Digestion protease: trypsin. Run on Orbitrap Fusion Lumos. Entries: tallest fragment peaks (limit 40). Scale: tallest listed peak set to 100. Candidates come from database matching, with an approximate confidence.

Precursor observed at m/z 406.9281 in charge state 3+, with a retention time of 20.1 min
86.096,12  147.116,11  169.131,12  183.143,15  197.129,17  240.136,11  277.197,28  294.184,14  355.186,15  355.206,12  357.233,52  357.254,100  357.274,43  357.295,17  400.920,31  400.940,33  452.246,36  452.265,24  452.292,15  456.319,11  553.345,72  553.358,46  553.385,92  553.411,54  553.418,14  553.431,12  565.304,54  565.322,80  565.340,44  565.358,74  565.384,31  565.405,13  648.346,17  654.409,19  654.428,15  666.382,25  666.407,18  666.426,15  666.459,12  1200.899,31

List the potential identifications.
KEPPLTPVPLK, 0.99

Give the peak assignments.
{"y3": 357.254, "y5": 553.358, "b5": 565.340, "b4": 452.246, "parent-18^3": 400.920, "y5^2": 277.197, "b6": 666.382, "y6": 654.409, "b6-18": 648.346, "int PVP": 294.184, "imm. L/I": 86.096, "b3": 355.206, "b2-18": 240.136, "y4": 456.319, "y1": 147.116}

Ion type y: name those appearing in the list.
y1, y3, y4, y5 and y6.

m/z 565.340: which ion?
m/z 565.340 is due to b5, that is, the first 5 residues (KEPPL), charge 1+.

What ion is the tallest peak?
m/z 357.254 = y3; the last 3 residues (PLK), charge 1+.

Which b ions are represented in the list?
b3, b4, b5 and b6.